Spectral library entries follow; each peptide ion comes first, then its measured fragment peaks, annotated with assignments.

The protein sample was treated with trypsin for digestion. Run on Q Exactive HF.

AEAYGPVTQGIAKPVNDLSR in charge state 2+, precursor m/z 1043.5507
155.081 82 int(GP)
169.133 107 int(PV-CO)
173.091 50 a2
175.119 133 y1
197.128 63 int(PV)
201.087 257 b2
201.121 15 int(VT)
207.112 44
210.648 43
210.672 21
215.137 16
226.154 50 int(KP)
227.100 17
230.112 46 int(TQ)
245.127 20 y2-NH3
254.149 79 int(GPV)
258.108 18
262.151 33 y2
272.123 289 b3
279.134 16
280.164 66 int(PVT-H2O)
284.124 17
287.133 49 int(TQG)
292.127 46 int(AYG)
298.174 45 int(PVT)
299.173 18 int(QGI)
318.143 38 int(YGP)
329.144 45 int(VND)
337.184 47
355.198 86 int(GPVT)
372.222 54
375.234 306 y3
389.215 48
400.219 20 int(TQGI)
403.156 22
407.190 55
417.213 15 int(YGPV)
426.237 21 int(PVTQ)
464.210 20 a5
465.241 37
483.260 67
490.258 59 y4
492.207 54 b5
525.262 15
540.276 21
568.343 18
571.282 22
585.340 32 y11 2+
587.273 19 y5-NH3
596.330 17
604.300 87 y5
635.348 16
649.358 18 y12 2+
653.358 18
660.336 40 a7
667.372 18
670.319 19 b7-H2O
688.325 51 b7
699.886 152 y13 2+
700.397 73
724.395 22
730.389 19
749.417 16 y14 2+
754.397 16
771.363 23 b8-H2O
783.391 57 y7-NH3
789.411 45
797.945 159 y15 2+
800.424 999 y7
817.451 15 y16-H2O 2+
817.946 42 y16-NH3 2+
826.459 175 y16 2+
907.987 81 y17 2+
908.502 72
911.481 20 y8-NH3
928.518 261 y8
943.499 55 y18 2+
944.010 69
974.442 21 b10
999.555 449 y9
1026.586 28
1035.541 22
1112.640 116 y10
1152.614 22
1169.663 489 y11
1277.653 15
1279.686 20
1280.700 116 y12-NH3
1281.685 56
1297.720 180 y12
1380.762 16 y13-H2O
1381.743 19 y13-NH3
1398.765 328 y13
1399.411 17
1497.822 52 y14
1577.838 16 y15-NH3
1594.892 132 y15
1596.865 38
1651.912 199 y16
1814.933 19
ID confidence: almost certain

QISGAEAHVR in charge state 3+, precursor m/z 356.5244
84.045 294 E-H2O immonium
84.082 94
86.097 662 L/I immonium
91.058 869
92.057 76
101.072 174 a1
102.056 162 E immonium
106.441 85
110.071 526 H immonium
129.066 287
129.103 118
145.061 170
147.113 72
160.273 83
169.133 96
174.964 80
175.119 392 y1
195.533 82
196.144 186
197.129 437
206.127 121 y3 2+
210.781 355
214.155 93 a2
241.645 153 y4 2+
249.184 100
274.188 176 y2
285.010 489
286.010 999
287.007 433
297.162 77 y5-H2O 2+
303.108 81
338.894 84
350.520 101 precursor-H2O 3+
370.198 92 y7 2+
411.245 429 y3
439.229 134 b5-H2O
482.285 347 y4
611.326 180 y5
617.762 99
915.538 84
ID confidence: almost certain

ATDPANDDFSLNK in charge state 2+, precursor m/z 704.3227
100.076 230
104.053 119
110.072 153
116.071 57
120.081 298 F immonium
127.086 126
129.102 999 y1-H2O
130.086 250 y1-NH3
133.043 132
136.076 479
141.102 511 int(PA-CO)
143.118 57
145.097 376 a2
147.113 482 y1
155.081 923 b2-H2O
157.133 56
159.076 96
167.081 48
169.097 448 int(PA)
171.076 52
171.112 54
171.149 47
173.092 302 b2
173.128 53 int(SL-CO)
175.119 307
179.047 117
182.081 56
185.092 280 int(DP-CO)
185.164 110
187.107 47
187.144 48
197.127 47
198.123 96
199.071 103 int(TD-H2O)
199.107 56
201.122 157 int(SL)
207.112 55 int(FS-CO)
211.268 136
213.087 242 int(DP)
215.138 224
216.097 95
217.081 161 int(TD)
226.118 262
227.102 94
228.133 83 int(LN)
230.076 56 int(ND)
234.145 48
235.109 101 int(FS)
235.143 213
243.107 80
243.132 69
244.128 202 y2-NH3
244.163 91
253.074 122
261.155 615 y2
263.138 117
270.109 638 b3-H2O
281.070 178
283.139 199 int(PAN)
284.124 199 int(DPA)
288.118 229 b3
298.102 53
345.102 88 int(NDD)
373.218 123
374.240 213 y3
391.233 48
398.166 286 int(DPAN)
405.141 101
407.141 97
410.678 115
415.670 131
447.150 52
459.203 96
461.273 418 y4
496.164 82
513.192 237 int(PANDD)
552.249 99
560.767 636 y10 2+
599.334 365
608.339 371 y5
683.291 119
723.364 291 y6
832.370 46
838.391 270 y7
873.419 94
874.421 116
886.445 84
917.396 243
935.417 103 y8-NH3
952.434 609 y8
975.411 55
979.427 91
1006.448 54 y9-NH3
1017.522 154
1021.506 55
1023.476 523 y9
1103.501 56 y10-NH3
1120.524 497 y10
1127.557 56
1235.558 56 y11
ID confidence: almost certain